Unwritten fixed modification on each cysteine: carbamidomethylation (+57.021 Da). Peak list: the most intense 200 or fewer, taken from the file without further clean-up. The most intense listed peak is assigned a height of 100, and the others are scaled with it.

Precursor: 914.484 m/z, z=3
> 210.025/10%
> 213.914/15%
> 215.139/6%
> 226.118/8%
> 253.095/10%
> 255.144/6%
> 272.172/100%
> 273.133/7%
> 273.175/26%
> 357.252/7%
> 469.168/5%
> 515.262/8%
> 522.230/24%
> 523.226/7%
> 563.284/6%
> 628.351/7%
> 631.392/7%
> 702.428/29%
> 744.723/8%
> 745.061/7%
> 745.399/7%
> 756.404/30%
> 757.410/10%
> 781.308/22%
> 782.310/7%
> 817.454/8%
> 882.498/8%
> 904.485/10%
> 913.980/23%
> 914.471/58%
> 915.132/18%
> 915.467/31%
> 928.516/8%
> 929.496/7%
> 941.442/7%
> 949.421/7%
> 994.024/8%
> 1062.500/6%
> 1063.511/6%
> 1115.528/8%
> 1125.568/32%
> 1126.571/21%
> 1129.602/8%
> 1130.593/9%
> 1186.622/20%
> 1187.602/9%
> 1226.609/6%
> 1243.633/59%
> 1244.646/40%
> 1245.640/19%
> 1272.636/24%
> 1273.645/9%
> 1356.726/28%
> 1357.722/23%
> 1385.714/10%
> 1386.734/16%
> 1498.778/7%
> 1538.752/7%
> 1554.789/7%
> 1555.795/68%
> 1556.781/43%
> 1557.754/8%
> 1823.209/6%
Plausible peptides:
* TIYHLQPSGQFIIGGPQSDAGLTGRK, probability 99%
Modified residues: none; Calculated mass: 2740.4297 Da; Bond coverage: 14 of 25; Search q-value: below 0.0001; From protein: S-adenosylmethionine synthase (DPMN_024154, A0A9D4RC16); Measured neutral mass: 2740.430 Da
Ions assigned:
ion	m/z
y6	631.392
y7	702.428
y8	817.454
y9	904.485
y11	1129.602
y12	1186.622
y13	1243.633
y14	1356.726
b2	215.139
b4	515.262
b5	628.351
b6	756.404
b10	1125.568
b10++	563.284
b11	1272.636
b12	1385.714
y13-NH3	1226.609
a11	1244.646
a12	1357.722
int. QP	226.118
b6 isotope	757.410
b10 isotope	1126.571
a11 isotope	1245.640
b11 isotope	1273.645

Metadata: Taxon: Dreissena polymorpha. Protease used: trypsin. Data were collected on Q Exactive HF.